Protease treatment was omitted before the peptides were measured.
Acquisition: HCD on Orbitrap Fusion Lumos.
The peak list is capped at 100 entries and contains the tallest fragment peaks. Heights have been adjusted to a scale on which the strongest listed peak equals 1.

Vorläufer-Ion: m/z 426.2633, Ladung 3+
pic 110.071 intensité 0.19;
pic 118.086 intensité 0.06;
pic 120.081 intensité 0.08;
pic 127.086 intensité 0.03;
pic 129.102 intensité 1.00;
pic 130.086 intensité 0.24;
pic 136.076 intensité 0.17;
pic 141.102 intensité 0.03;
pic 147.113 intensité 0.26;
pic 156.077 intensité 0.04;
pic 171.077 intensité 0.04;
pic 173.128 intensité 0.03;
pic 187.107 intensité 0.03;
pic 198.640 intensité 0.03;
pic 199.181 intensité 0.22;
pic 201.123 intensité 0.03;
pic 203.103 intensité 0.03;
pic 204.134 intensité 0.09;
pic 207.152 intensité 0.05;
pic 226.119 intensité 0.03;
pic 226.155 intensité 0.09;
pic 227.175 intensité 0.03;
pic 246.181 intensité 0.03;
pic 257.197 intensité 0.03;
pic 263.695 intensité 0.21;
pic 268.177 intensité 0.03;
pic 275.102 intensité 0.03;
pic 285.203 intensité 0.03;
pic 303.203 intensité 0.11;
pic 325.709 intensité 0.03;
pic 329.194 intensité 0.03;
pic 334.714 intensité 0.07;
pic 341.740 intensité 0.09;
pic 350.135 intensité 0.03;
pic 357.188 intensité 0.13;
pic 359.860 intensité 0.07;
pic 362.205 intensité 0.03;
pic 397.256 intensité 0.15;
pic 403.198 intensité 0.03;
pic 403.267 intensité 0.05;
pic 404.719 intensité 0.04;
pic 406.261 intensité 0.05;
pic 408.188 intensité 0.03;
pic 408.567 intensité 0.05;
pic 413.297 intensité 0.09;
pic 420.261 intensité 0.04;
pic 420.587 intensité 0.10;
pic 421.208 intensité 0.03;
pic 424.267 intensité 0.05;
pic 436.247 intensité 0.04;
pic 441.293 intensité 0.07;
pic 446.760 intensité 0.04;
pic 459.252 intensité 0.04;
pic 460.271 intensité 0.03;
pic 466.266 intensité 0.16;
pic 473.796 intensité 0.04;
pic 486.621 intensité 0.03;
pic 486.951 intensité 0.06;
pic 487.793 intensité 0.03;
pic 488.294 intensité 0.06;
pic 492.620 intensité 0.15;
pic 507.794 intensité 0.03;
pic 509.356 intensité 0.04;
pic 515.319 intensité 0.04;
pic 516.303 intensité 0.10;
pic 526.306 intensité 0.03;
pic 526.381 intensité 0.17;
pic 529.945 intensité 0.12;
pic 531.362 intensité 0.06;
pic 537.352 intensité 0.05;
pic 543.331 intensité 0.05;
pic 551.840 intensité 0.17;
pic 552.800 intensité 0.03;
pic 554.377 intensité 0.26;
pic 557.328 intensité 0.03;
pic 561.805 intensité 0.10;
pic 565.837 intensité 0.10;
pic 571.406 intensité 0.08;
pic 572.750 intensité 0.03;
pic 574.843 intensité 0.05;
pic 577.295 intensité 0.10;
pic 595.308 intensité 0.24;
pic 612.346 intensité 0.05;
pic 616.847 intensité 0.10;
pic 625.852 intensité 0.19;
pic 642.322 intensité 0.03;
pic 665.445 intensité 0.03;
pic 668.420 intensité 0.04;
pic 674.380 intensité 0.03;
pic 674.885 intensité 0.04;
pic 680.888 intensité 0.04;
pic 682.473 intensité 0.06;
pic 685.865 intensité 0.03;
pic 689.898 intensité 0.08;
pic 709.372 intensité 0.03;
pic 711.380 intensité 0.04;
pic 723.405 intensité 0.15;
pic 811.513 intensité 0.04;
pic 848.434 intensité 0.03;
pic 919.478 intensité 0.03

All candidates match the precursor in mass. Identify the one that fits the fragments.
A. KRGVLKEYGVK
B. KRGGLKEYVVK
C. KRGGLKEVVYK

KRGVLKEYGVK, choice A.

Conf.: secure
Fragment assignments:
ion	m/z
y(1)	147.113
y(2)	246.181
y(3)	303.203
y(4)	466.266
y(5)	595.308
y(6)	723.405
y(6)^2+	362.205
y(10)^2+	574.843
b(2)	285.203
b(4)	441.293
b(5)	554.377
b(6)	682.473
b(6)^2+	341.740
b(7)	811.513
b(7)^2+	406.261
b(8)^2+	487.793
b(9)^2+	516.303
b(10)^2+	565.837
y(1)-H2O	129.102
y(1)-NH3	130.086
y(5)-H2O	577.295
b(2)-NH3	268.177
b(4)-NH3	424.267
b(5)-NH3	537.352
b(6)-NH3	665.445
b(7)-H2O^2+	397.256
b(9)-NH3^2+	507.794
b(10)-NH3^2+	557.328
a(4)	413.297
a(5)	526.381
prec-H2O^3+	420.261
prec-NH3^3+	420.587
int(EYG)	350.135
int(KEY-H2O)	403.198
int(KEY)	421.208
immonium Y	136.076